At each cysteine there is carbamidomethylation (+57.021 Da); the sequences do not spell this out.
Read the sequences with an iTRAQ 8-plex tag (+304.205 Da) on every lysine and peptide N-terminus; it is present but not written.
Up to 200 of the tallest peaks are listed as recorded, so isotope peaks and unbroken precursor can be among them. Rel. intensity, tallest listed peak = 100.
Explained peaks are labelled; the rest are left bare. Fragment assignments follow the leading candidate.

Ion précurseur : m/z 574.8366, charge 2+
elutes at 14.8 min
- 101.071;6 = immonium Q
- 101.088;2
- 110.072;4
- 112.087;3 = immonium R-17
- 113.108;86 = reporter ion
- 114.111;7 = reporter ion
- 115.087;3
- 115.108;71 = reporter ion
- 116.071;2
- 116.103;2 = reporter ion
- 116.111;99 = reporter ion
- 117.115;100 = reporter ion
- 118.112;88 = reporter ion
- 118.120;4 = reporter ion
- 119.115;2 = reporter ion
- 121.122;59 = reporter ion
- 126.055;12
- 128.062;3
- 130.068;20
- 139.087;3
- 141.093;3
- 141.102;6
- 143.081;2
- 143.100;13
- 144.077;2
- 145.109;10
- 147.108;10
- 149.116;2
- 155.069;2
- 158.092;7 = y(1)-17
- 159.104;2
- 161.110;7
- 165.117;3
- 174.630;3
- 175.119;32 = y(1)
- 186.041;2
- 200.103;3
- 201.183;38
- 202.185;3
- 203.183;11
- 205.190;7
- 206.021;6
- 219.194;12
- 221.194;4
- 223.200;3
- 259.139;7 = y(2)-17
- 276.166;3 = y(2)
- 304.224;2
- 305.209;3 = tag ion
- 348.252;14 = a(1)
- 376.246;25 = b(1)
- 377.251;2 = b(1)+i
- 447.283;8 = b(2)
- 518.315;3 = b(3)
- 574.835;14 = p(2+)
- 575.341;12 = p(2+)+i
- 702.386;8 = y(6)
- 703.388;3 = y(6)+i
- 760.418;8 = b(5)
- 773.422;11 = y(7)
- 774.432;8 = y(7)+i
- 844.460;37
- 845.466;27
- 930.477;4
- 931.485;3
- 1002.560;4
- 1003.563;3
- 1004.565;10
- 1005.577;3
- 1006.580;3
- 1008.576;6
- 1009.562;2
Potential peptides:
- AAAQNLTR - 99%
Mods: only the fixed ones
Cleavages seen: 6 of 7
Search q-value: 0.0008

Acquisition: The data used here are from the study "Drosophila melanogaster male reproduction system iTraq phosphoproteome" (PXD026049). Origin (species): Drosophila melanogaster. The study asks how Wolbachia (wMel) infection changes the phosphoproteome of the male reproductive system of Drosophila melanogaster, in relation to spermatogenesis. Male reproductive systems from Wolbachia-infected flies and uninfected (Wolbachia-free) flies were compared in three biological replicates each using iTRAQ labelling and phosphopeptide enrichment. Recorded for this sample: material: male reproductive system (testis, accessory gland, ejaculatory duct, ejaculatory bulb); extract: TiO2 phosphopeptide enrichment; mixed conditions: Wolbachia wMel-infected and uninfected males, 3 replicates each. Digestion: trypsin. Setup: Q Exactive HF, HCD.